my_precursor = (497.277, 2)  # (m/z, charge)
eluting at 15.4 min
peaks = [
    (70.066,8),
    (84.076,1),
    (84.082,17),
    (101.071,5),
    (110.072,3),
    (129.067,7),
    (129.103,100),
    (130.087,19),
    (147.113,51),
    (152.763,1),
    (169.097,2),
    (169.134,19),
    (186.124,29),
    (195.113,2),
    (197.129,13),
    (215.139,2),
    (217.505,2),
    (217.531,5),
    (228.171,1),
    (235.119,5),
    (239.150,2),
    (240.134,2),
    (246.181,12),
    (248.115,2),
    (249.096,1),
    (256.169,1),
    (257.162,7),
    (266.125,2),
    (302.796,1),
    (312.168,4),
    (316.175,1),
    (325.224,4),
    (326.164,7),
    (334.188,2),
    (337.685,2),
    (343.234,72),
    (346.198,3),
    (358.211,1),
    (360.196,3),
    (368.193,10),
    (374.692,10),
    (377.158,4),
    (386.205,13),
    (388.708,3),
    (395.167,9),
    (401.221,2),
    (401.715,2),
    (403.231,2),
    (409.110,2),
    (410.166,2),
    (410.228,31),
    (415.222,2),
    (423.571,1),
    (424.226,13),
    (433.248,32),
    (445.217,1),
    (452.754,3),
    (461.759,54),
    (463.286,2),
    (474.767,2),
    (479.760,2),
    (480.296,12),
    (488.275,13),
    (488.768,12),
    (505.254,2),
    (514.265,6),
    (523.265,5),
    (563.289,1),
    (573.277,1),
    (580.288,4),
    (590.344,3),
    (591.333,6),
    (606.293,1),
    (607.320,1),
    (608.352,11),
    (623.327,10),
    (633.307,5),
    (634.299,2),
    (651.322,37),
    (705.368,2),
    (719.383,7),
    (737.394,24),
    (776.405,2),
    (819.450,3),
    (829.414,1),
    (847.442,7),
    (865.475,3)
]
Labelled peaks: {"147.113": "y1+", "246.181": "y2+", "343.234": "y3+", "480.296": "y4+", "608.352": "y5+", "737.394": "y6+", "433.248": "y7++", "461.759": "y8++", "129.067": "b2+", "257.162": "b3+", "386.205": "b4+", "514.265": "b5+", "651.322": "b6+", "326.164": "b6++", "374.692": "b7++", "847.442": "b8+", "424.226": "b8++", "129.103": "y1-H2O+", "130.087": "y1-NH3+", "228.171": "y2-H2O+", "325.224": "y3-H2O+", "591.333": "y5-NH3+", "719.383": "y6-H2O+", "360.196": "y6-H2O++", "452.754": "y8-H2O++", "239.150": "b3-H2O+", "240.134": "b3-NH3+", "368.193": "b4-H2O+", "633.307": "b6-H2O+", "634.299": "b6-NH3+", "415.222": "b8-H2O++", "101.071": "a2+", "358.211": "a4+", "623.327": "a6+", "819.450": "a8+", "488.275": "parent-H2O++", "488.768": "parent-NH3++", "169.134": "PV-CO internal", "186.124": "GK internal", "197.129": "PV internal", "235.119": "HP internal", "266.125": "QH internal", "334.188": "HPV internal", "377.158": "EQH-H2O internal", "395.167": "EQH internal", "523.265": "KEQH internal", "70.066": "immonium P", "84.082": "immonium K-NH3", "110.072": "immonium H"}
Interpretation: AGKEQHPVK [almost certain, 99%]
Formula: C43H72N14O13 | Monoisotopic mass: 992.5403 Da | Bonds covered: 8 of 8 | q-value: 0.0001 | From protein: HECT domain E3 ubiquitin protein ligase 4 (Hectd4, E9Q2E4) | Residues: 3758-3766 | Species: Mus musculus | Stretches of unproven order: none

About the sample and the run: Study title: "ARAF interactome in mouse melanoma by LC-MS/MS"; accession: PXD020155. Organism(s): Mus musculus. Recorded for this sample: strain: NRAS-mutated mouse melanoma cells; material: cultured melanoma cells; medium: HAM F-12 with 10% fetal bovine serum; extract: anti-ARAF immunoprecipitation, on-bead tryptic digest. The sample was digested using trypsin. Acquired on Q Exactive HF-X with HCD.